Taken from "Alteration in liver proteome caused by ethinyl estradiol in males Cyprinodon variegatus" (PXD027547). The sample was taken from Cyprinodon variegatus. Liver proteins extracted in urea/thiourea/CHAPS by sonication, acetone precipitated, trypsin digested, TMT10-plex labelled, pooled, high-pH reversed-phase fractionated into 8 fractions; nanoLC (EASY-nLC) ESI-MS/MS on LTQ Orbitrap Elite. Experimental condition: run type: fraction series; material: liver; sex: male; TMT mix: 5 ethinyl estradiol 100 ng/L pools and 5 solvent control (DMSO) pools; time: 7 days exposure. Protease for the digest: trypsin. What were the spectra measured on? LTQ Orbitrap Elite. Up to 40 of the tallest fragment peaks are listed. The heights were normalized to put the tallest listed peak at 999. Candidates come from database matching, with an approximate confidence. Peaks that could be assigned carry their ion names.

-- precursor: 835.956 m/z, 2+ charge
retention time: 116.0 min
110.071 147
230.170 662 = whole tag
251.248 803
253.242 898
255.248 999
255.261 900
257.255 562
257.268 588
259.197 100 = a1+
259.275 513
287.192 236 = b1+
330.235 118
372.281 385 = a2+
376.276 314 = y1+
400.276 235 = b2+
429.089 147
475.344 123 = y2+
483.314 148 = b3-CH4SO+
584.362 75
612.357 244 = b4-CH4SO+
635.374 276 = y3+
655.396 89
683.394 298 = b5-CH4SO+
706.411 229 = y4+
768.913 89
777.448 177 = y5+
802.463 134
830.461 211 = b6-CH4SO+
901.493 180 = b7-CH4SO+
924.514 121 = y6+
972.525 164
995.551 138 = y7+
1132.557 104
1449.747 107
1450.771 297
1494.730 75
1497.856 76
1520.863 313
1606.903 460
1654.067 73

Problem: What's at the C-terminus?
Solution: Residue: lysine (K).

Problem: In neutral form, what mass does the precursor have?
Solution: Taking the proton mass 1.00728 off the m/z and then multiplying by 2 gives 1669.897 Da.

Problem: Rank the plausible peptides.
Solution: [TMT6plex]-GLM[Oxidation]EAFAAC[Carbamidomethyl]VK[TMT6plex] - very high, 99%

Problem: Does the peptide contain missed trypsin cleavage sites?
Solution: No missed cleavages.

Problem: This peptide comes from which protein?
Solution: Si:dkey-16p21.8 (A0A3Q2DLT2), residues 39 to 49.